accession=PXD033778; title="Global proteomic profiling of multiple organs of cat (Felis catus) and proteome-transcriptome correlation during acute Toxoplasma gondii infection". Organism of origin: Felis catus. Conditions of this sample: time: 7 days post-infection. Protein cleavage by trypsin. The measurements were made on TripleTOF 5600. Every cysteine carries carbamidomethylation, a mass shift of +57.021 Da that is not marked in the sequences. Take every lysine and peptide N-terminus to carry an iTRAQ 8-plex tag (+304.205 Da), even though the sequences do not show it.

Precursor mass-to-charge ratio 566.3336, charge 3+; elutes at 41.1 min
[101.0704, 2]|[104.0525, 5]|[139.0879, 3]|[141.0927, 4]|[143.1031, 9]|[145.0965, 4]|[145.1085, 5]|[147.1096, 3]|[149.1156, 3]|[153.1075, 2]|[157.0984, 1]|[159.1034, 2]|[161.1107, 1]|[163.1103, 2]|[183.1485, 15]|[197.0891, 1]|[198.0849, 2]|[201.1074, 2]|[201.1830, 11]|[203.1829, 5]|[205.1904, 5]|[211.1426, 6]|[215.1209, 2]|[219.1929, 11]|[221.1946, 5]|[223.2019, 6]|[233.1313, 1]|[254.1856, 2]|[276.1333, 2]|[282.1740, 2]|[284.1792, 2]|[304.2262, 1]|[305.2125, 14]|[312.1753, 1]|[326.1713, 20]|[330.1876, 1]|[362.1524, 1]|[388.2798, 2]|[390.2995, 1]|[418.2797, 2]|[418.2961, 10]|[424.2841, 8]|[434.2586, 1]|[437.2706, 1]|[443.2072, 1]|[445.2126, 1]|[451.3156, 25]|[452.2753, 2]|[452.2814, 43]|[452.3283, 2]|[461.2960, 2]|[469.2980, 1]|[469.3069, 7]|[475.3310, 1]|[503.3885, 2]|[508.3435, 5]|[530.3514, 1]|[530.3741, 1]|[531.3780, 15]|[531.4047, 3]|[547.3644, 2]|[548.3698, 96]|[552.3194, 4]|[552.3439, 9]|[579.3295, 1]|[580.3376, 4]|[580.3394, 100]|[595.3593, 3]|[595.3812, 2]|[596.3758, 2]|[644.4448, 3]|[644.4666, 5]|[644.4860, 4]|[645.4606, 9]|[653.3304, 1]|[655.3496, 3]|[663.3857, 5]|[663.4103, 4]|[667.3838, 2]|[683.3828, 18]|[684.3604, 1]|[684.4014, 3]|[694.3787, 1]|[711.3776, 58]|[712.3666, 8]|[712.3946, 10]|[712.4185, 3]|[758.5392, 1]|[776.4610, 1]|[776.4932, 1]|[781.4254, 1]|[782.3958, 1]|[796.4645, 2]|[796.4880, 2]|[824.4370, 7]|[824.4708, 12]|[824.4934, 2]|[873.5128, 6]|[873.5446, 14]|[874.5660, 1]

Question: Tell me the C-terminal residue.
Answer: Lysine (K).

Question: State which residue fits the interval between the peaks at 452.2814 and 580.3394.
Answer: A residue mass of 128.0586, that of glutamine (Q), matches the observed gap of 128.0580.

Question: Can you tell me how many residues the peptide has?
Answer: 9 residues long.

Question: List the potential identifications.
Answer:
1) FQMIPLDPK, almost certain, 99%

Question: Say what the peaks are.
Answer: 101.07 is Imm-Q, 104.05 is Imm-M, 183.15 is int IP-28, 211.14 is int IP, 305.21 is cleaved tag, 326.17 is int PLD, 424.28 is a1, 437.27 is y5(2+), 451.32 is y1, 452.28 is b1, 548.37 is y2, 552.34 is a2, 580.34 is b2, 663.39 is y3, 683.38 is a3, 711.38 is b3, 776.49 is y4, 796.46 is a4, 824.47 is b4, 873.54 is y5

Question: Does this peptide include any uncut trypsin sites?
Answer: Missed sites: 0.

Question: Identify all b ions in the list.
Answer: b1, b2, b3 and b4.